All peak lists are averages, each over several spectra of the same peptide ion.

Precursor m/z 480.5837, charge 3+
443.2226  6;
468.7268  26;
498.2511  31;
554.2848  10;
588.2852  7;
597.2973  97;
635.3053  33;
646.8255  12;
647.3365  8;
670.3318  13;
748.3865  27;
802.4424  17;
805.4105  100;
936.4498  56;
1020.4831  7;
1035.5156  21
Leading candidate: FVSAVMGLHWHR
Estimated probability: 99%
Next best: -
Modifications: none | Chemical formula: C67H98N20O14S | Calculated mass: 1438.7292 Da | Order not shown by the fragments: S3-A4, W10-R12
Marked peaks:
443.2226  6 ?;
468.7268  26 y7++;
498.2511  31 y3+;
554.2848  10 ?;
588.2852  7 y10-H2O++;
597.2973  97 y10++;
635.3053  33 b6+;
646.8255  12 y11++;
647.3365  8 y11++ 13C;
670.3318  13 ?;
748.3865  27 y5+;
802.4424  17 ?;
805.4105  100 b8+;
936.4498  56 y7+;
1020.4831  7 ?;
1035.5156  21 y8+

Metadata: Source species: Zea mays. The fragments were produced by CID.